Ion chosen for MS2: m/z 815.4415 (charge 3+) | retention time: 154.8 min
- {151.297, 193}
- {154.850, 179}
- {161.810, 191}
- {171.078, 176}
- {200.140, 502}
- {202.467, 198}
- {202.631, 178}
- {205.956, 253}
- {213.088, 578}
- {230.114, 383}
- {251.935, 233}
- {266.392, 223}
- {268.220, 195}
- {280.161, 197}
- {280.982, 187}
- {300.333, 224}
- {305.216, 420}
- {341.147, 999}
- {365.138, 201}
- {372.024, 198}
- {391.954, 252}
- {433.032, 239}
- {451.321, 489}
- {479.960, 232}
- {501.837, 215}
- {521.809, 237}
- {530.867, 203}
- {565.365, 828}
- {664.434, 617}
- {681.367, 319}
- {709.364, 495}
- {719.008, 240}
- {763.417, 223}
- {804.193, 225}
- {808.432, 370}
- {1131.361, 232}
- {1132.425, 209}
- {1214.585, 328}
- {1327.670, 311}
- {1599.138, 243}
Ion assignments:
451.321,y1 +K(+304.21)
565.365,y2 +N
664.434,y3 +V
709.364,b7
808.432,b8 +V
1214.585,b12
1327.670,b13 +L
200.140,a2
681.367,a7
341.147,int(PDQ)
305.216,tag ion
Best hit: NLSLSGHVGFDSLPDQLVNK(+304.21) (90%)
PTMs: a TMTpro tag on K20
Formula: C102[13C]7H175N27[15N]2O34
Precursor error: -0.2 ppm
Share of listed intensity explained: 46%
Cleavages seen: 7 of 19
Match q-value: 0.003
Protein: Septin-11 (Septin11, Q8C1B7)
Position in protein: 15-34
Taxon: Mus musculus

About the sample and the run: Source organism: Mus musculus. Conditions of this sample: strain: Ts65Dn x B6C3F1 offspring; material: cerebral cortex synaptic fraction; extract: Triton-insoluble synaptic fraction. The enzyme used for digestion was trypsin. What were the spectra measured on? Orbitrap Fusion.